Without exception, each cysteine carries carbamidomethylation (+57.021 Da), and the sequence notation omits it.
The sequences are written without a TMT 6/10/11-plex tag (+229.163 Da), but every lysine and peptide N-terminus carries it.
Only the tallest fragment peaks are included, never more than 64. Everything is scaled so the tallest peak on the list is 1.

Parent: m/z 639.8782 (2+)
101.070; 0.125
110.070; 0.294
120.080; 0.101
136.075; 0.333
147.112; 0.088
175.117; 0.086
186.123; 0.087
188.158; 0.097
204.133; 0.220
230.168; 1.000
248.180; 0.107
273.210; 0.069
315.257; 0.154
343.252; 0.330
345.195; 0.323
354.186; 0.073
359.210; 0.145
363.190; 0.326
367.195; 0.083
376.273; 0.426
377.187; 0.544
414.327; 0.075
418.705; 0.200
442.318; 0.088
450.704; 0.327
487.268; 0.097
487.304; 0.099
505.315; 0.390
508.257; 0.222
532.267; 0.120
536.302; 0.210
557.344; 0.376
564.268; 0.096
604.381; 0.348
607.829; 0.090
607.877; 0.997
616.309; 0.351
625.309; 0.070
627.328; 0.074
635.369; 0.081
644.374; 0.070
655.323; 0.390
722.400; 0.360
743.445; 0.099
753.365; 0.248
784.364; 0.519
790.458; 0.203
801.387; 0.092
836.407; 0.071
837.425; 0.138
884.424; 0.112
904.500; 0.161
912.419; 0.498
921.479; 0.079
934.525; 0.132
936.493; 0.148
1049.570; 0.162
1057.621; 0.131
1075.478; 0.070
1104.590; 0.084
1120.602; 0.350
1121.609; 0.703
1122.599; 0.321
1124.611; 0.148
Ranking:
1. LVDSVCK, very strong, 99%
PTMs: only the fixed ones | Error: -0.0 ppm | Bonds covered: 6 of 6 | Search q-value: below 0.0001 | Organism: Felis catus | Observed mass: 1277.742 Da
Identified fragments: 230.168 -> intact tag, 376.273 -> y1, 557.344 -> b3, 722.400 -> y4, 343.252 -> b1, 536.302 -> y2, 315.257 -> a1, 936.493 -> y6, 837.425 -> y5, 743.445 -> b5, 442.318 -> b2, 635.369 -> y3, 414.327 -> a2, 644.374 -> b4

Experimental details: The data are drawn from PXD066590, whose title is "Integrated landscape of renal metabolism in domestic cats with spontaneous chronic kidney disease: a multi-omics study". The specimen is from Felis catus. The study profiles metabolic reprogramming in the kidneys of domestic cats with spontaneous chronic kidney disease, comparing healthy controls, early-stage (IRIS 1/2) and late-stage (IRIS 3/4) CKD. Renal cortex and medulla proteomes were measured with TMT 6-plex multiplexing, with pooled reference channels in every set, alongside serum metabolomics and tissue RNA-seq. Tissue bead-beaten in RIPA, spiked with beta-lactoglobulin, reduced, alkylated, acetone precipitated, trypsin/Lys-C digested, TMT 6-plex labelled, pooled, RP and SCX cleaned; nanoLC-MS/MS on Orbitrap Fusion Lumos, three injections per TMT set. Recorded for this sample: material: kidney cortex. Proteins were subjected to digestion with trypsin. Note that the instrument was Orbitrap Fusion Lumos.